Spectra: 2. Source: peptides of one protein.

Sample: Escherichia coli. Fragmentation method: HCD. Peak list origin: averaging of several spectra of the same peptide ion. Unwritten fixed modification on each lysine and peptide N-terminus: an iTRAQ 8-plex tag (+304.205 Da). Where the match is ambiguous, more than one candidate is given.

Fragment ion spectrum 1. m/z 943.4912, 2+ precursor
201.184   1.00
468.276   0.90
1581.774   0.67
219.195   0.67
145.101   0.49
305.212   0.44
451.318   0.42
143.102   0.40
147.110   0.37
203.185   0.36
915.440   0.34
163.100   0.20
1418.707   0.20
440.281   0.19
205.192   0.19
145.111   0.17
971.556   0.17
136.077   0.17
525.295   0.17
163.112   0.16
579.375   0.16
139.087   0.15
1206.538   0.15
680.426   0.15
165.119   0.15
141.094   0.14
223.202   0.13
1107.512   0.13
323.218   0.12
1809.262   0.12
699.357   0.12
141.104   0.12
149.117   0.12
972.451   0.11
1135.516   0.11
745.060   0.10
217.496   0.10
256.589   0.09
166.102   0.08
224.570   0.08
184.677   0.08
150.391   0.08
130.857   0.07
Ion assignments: immonium Y = 136.077, cleaved tag = 305.212, a1 = 440.281, y1 = 451.318, b1 = 468.276, b2 = 525.295, y2 = 579.375, y3 = 680.426, b4 = 699.357, b6 = 915.440, y6 = 971.556, b7 = 972.451, a8 = 1107.512, b8 = 1135.516, b9 = 1206.538, y11 = 1418.707
Rank 1: YGSSTDGYATQK
Estimated confidence: confident, 99%

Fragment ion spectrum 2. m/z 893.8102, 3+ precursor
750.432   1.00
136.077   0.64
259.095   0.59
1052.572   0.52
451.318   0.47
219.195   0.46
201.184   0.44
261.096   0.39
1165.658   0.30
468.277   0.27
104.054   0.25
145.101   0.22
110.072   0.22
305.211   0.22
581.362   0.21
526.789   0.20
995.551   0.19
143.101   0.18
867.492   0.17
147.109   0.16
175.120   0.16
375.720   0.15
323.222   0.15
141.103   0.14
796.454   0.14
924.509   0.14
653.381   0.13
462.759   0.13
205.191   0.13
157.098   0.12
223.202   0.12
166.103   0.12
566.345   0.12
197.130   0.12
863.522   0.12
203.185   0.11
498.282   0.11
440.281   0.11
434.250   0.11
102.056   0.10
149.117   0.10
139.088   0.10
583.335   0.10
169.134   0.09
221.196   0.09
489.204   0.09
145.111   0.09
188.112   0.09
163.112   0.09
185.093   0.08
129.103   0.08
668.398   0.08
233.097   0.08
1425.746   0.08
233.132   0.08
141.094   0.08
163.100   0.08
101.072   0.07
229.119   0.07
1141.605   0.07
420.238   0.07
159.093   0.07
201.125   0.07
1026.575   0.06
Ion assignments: immonium Q = 101.072, immonium E = 102.056, immonium M = 104.054, immonium Y = 136.077, int PS-CO = 157.098, int PS = 185.093, int LS = 201.125, int LD = 229.119, int ME-CO = 233.097, int ME = 261.096, cleaved tag = 305.211, y4^2 = 375.720, a1 = 440.281, y1 = 451.318, b1 = 468.277, int MELD = 489.204, y2 = 566.345, b2 = 581.362, y3 = 653.381, b3 = 668.398, y4 = 750.432, b4 = 796.454, y5 = 863.522, b5 = 867.492, b6 = 924.509, b7 = 995.551, y6 = 1026.575, b8 = 1052.572, y7 = 1141.605, b9 = 1165.658, b11 = 1425.746
Rank 1: YLSQAGAGLMELDYLPSDK
Estimated confidence: confident, 99%

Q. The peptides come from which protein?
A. LPS-assembly protein LptD (lptD, P31554).

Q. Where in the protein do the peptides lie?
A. YLSQAGAGLMELDYLPSDK (278-296), YGSSTDGYATQK (347-358).

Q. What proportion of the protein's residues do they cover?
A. Out of 784 residues, 31; that is 4%.